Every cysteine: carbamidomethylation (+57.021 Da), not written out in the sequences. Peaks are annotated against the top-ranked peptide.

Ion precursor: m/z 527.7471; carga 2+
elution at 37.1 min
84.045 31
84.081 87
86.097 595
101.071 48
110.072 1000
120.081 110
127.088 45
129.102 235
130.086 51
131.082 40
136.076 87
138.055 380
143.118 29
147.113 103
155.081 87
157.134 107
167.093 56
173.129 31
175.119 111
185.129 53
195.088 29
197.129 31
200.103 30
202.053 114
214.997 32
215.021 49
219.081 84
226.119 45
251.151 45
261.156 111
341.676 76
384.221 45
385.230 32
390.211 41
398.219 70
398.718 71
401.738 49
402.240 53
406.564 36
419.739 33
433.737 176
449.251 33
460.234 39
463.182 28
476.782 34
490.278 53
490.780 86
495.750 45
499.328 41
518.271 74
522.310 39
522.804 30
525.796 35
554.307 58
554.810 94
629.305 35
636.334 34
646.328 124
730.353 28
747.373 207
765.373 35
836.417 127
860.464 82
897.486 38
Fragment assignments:
86.097: immonium L/I
129.102: y1-H2O
747.373: y6-H2O
836.417: y7
261.156: y2
120.081: immonium F
147.113: y1
155.081: b2-CH4SO
84.081: immonium K-NH3
219.081: b2
130.086: y1-NH3
226.119: b3-CH4SO
495.750: precursor-CH4SO++
765.373: y6
636.334: y5
84.045: immonium E-H2O
463.182: internal AEDF
Putative peptide: AM[Oxidation]AEDFINK
Match probability: 0.99
Alternative assignments: n/a
Formula: C45H71N11O16S
Calculated mass: 1053.4801 Da
Intensity explained: 34%
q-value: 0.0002
Residues whose order the peaks leave open: A1-M2, D5-I7
Another precursor seems to contribute: HGRIAM[Oxidation]LAIAGHLTQQNTR (4+), giving y1 175.119, b2 195.088, y3 390.211, y4 518.271, y5 646.328, y7 860.464

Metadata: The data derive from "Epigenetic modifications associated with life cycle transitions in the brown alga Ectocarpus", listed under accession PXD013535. Sample: Ectocarpus siliculosus. Conditions of this sample: strain: Ec32; material: histones from isolated nuclei; extract: acid-extracted histones, SDS-PAGE gel band, protease digest. Proteolysis was carried out with trypsin. MS/MS on Q Exactive HF-X, fragmentation by HCD.